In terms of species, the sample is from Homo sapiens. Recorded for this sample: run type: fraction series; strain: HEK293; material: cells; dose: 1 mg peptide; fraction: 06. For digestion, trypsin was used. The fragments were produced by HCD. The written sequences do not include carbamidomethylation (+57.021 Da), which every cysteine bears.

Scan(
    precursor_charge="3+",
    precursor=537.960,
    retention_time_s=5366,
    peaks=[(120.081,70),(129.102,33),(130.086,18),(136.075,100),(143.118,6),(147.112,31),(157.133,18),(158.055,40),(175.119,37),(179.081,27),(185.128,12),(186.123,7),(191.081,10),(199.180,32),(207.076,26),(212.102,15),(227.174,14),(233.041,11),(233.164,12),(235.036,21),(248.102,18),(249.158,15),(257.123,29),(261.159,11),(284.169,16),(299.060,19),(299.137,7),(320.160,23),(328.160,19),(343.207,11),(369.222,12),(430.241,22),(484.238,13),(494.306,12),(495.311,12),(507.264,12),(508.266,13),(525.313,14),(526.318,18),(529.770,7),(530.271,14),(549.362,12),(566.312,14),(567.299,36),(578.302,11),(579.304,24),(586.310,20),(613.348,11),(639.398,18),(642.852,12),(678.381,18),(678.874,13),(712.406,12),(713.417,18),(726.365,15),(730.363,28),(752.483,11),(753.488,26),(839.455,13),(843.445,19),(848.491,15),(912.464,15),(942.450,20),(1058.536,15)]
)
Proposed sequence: (carb)-NVALLSQLYHSPAR [fairly confident, 90%]
PTMs: carbamylation on the N-terminus
Monoisotopic mass: 1610.8529 Da
Share of listed intensity explained: 33%
Backbone bonds with an ion: 11 of 13
Observed mass: 1610.858 Da
Residues whose order the peaks leave open: S6-Q7, P12-A13
Peak assignments: 136.075 = Y immonium, 158.055 = b1, 175.119 = y1, 257.123 = b2, 328.160 = b3, 343.207 = y3, 430.241 = y4, 529.770 = y9(2+), 567.299 = y5, 586.310 = y10(2+), 642.852 = y11(2+), 678.381 = y12(2+), 730.363 = y6, 843.445 = y7, 1058.536 = y9